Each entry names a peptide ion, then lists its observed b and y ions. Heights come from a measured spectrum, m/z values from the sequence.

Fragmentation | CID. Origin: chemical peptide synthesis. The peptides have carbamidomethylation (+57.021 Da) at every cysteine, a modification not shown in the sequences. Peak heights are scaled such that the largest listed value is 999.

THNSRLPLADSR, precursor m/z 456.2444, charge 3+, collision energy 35
175.119 14 y1 | 177.082 2 b3^2 | 189.093 1 y3^2 | 220.598 3 b4^2 | 224.611 4 y4^2 | 239.114 232 b2 | 262.151 676 y2 | 281.153 1 y5^2
298.649 36 b5^2 | 329.680 36 y6^2 | 353.157 24 b3 | 355.191 53 b6^2 | 377.178 15 y3 | 386.222 8 y7^2 | 403.717 43 b7^2 | 440.189 11 b4
448.215 40 y4 | 460.259 14 b8^2 | 464.272 7 y8^2 | 495.778 32 b9^2 | 507.788 124 y9^2 | 553.291 558 b10^2 | 561.299 29 y5 | 564.810 999 y10^2
596.290 18 b5 | 633.339 20 y11^2 | 658.352 51 y6 | 709.374 48 b6 | 771.436 8 y7 | 919.511 1 b8 | 990.548 1 b9 | 1014.569 1 y9

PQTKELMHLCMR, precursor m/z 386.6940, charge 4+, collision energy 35
175.119 388 y1 | 226.119 366 b2 | 228.134 70 b4^2 | 233.599 27 y3^2 | 239.449 19 y5^3 | 283.129 218 y6^3 | 290.141 839 y4^2 | 292.656 246 b5^2
306.159 306 y2 | 320.824 177 y7^3 | 322.501 385 b8^3 | 327.166 255 b3 | 358.670 986 y5^2 | 360.195 77 b9^3 | 406.537 81 y9^3 | 413.539 62 b10^3
414.718 76 b7^2 | 424.190 728 y6^2 | 440.219 705 y10^3 | 455.261 134 b4 | 457.219 82 b11^3 | 466.190 999 y3 | 480.732 806 y7^2 | 482.905 951 y11^3
483.247 951 b8^2 | 539.789 37 b9^2 | 545.254 562 y8^2 | 579.274 464 y4 | 584.304 22 b5 | 609.301 52 y9^2 | 619.805 32 b10^2 | 685.325 11 b11^2
697.388 16 b6 | 716.333 117 y5 | 828.428 11 b7 | 847.374 18 y6 | 1089.500 1 y8

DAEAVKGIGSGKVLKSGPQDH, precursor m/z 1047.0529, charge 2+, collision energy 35
316.114 7 b3 | 387.151 50 b4 | 399.162 3 y3 | 486.219 48 b5 | 493.251 1 b11^2 | 496.215 16 y4 | 553.237 35 y5 | 554.809 1 y10^2
557.299 1 b12^2 | 583.320 1 y11^2 | 614.314 14 b6 | 640.269 70 y6 | 655.347 4 y13^2 | 663.375 3 b14^2 | 671.336 31 b7 | 727.422 23 b15^2
740.399 7 y15^2 | 768.363 50 y7 | 770.938 5 b16^2 | 784.420 61 b8 | 799.449 2 b17^2 | 804.447 48 y16^2 | 841.441 15 b9 | 847.975 2 b18^2
853.981 23 y17^2 | 881.448 62 y8 | 889.500 57 y18^2 | 912.005 94 b19^2 | 928.473 9 b10 | 954.021 14 y19^2 | 969.518 999 b20^2 | 980.516 101 y9
985.495 5 b11 | 989.539 148 y20^2 | 1108.611 11 y10 | 1113.590 35 b12 | 1165.632 31 y11 | 1212.658 38 b13 | 1252.664 31 y12 | 1309.686 133 y13
1325.742 106 b14 | 1422.770 29 y14 | 1453.837 110 b15 | 1479.791 148 y15 | 1540.869 16 b16 | 1597.891 23 b17 | 1607.886 32 y16 | 1694.944 2 b18
1706.955 3 y17 | 1777.992 1 y18 | 1823.002 5 b19 | 1938.029 11 b20

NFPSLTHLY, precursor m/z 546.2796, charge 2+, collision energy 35
182.081 88 y1 | 262.119 262 b2 | 267.140 3 y4^2 | 295.165 36 y2 | 323.682 1 y5^2 | 359.171 15 b3 | 367.198 1 y6^2 | 399.201 20 b7^2
415.724 312 y7^2 | 432.224 23 y3 | 446.203 24 b4 | 455.743 52 b8^2 | 489.258 47 y8^2 | 533.272 33 y4 | 559.287 9 b5 | 646.356 6 y5
660.335 13 b6 | 733.388 25 y6 | 797.394 42 b7 | 830.441 999 y7 | 910.478 83 b8 | 977.509 2 y8

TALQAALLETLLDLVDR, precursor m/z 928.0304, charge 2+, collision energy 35
286.176 5 b3 | 290.146 105 y2 | 389.214 141 y3 | 414.235 19 b4 | 485.272 36 b5 | 502.298 249 y4 | 537.295 6 y9^2 | 556.309 81 b6
593.838 4 y10^2 | 617.325 999 y5 | 650.380 8 y11^2 | 669.393 186 b7 | 721.417 3 y13^2 | 730.409 721 y6 | 782.477 232 b8 | 785.446 27 y14^2
841.988 51 y15^2 | 843.493 336 y7 | 877.507 2 y16^2 | 911.520 249 b9 | 944.541 422 y8 | 1012.567 179 b10 | 1073.584 570 y9 | 1125.651 178 b11
1186.668 422 y10 | 1238.735 400 b12 | 1299.752 210 y11 | 1353.762 117 b13 | 1370.789 115 y12 | 1441.826 74 y13 | 1466.846 90 b14 | 1565.915 132 b15
1569.885 14 y14 | 1680.942 20 b16 | 1682.969 9 y15

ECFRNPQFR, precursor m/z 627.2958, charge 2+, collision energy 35
175.119 2 y1 | 274.153 6 y4^2 | 290.081 31 b2 | 297.129 4 b4^2 | 322.187 72 y2 | 331.174 6 y5^2 | 354.150 3 b5^2 | 402.677 29 b6^2
409.225 20 y6^2 | 437.149 9 b3 | 450.246 39 y3 | 466.706 11 b7^2 | 482.759 102 y7^2 | 540.240 61 b8^2 | 547.299 517 y4 | 562.775 999 y8^2
593.250 139 b4 | 661.342 327 y5 | 707.293 177 b5 | 804.346 18 b6 | 817.443 7 y6 | 932.404 144 b7 | 964.511 6 y7 | 1079.473 164 b8
1124.542 10 y8

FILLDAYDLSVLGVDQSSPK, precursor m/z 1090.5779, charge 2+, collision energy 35
331.198 25 y3 | 374.244 18 b3 | 418.230 26 y4 | 487.328 12 b4 | 515.282 3 y10^2 | 546.288 52 y5 | 558.798 5 y11^2 | 602.355 30 b5
661.315 290 y6 | 672.854 2 y13^2 | 673.392 42 b6 | 754.386 2 y14^2 | 760.384 117 y7 | 789.904 3 y15^2 | 817.405 999 y8 | 836.455 71 b7
847.418 3 y16^2 | 903.960 10 y17^2 | 930.489 669 y9 | 951.482 143 b8 | 1017.044 4 y19^2 | 1029.557 222 y10 | 1064.566 196 b9 | 1116.589 366 y11
1151.598 81 b10 | 1229.674 130 y12 | 1250.667 165 b11 | 1344.701 196 y13 | 1363.751 316 b12 | 1420.772 62 b13 | 1507.764 122 y14 | 1519.841 127 b14
1578.801 63 y15 | 1634.868 30 b15 | 1693.828 63 y16 | 1762.926 27 b16 | 1806.912 13 y17 | 1849.958 65 b17 | 1919.996 37 y18 | 1936.990 44 b18

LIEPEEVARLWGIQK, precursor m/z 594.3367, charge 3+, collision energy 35
223.142 1 y4^2 | 227.175 279 b2 | 275.171 4 y2 | 316.182 6 y5^2 | 356.218 154 b3 | 372.724 2 y6^2 | 388.255 4 y3 | 445.277 33 y4
453.271 5 b4 | 519.285 58 b9^2 | 535.827 30 y9^2 | 582.313 15 b5 | 600.348 24 y10^2 | 631.356 23 y5 | 664.870 16 y11^2 | 668.867 7 b11^2
697.377 4 b12^2 | 711.356 8 b6 | 713.396 999 y12^2 | 744.440 14 y6 | 810.424 3 b7 | 817.949 5 b14^2 | 834.459 204 y14^2 | 881.461 1 b8
900.541 1 y7 | 971.578 2 y8 | 1037.563 1 b9 | 1070.647 1 y9 | 1150.647 2 b10 | 1199.690 1 y10 | 1336.726 1 b11 | 1393.747 1 b12
1506.832 1 b13

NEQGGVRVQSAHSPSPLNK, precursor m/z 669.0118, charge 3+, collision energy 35
236.150 1 y4^2 | 244.093 113 b2 | 261.156 68 y2 | 328.192 10 y6^2 | 371.186 6 b7^2 | 372.151 71 b3 | 374.240 10 y3 | 420.720 12 b8^2
429.173 30 b4 | 440.238 103 y8^2 | 471.293 123 y4 | 486.194 11 b5 | 519.272 65 y10^2 | 528.265 23 b10^2 | 558.325 32 y5 | 563.784 43 b11^2
585.263 29 b6 | 632.313 447 b12^2 | 632.836 447 y12^2 | 655.377 537 y6 | 675.829 103 b13^2 | 710.886 92 y13^2 | 724.355 62 b14^2 | 741.364 41 b7
742.409 384 y7 | 760.421 56 y14^2 | 767.871 148 b15^2 | 788.931 148 y15^2 | 817.442 912 y16^2 | 840.432 39 b8 | 872.940 999 b17^2 | 879.468 143 y8
881.471 853 y17^2 | 929.961 420 b18^2 | 945.993 26 y18^2 | 968.491 48 b9 | 1037.537 46 y10 | 1055.523 29 b10 | 1126.560 189 b11 | 1165.596 8 y11
1263.619 13 b12 | 1264.664 16 y12 | 1350.651 25 b13 | 1447.704 1 b14 | 1534.736 1 b15 | 1633.877 1 y16

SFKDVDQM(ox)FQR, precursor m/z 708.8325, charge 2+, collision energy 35
235.108 12 b2 | 289.153 2 b5^2 | 303.178 36 y2 | 363.174 34 y5^2 | 363.203 34 b3 | 410.695 1 b7^2 | 450.246 97 y3 | 470.221 4 y7^2
478.230 222 b4 | 484.213 1 b8^2 | 557.747 6 b9^2 | 577.298 207 b5 | 591.782 645 y9^2 | 597.281 85 y4 | 621.777 8 b10^2 | 665.316 68 y10^2
692.325 999 b6 | 725.340 719 y5 | 820.384 27 b7 | 840.367 394 y6 | 939.435 246 y7 | 967.419 19 b8 | 1054.462 472 y8 | 1114.487 20 b9
1182.557 48 y9 | 1242.546 40 b10 | 1329.626 1 y10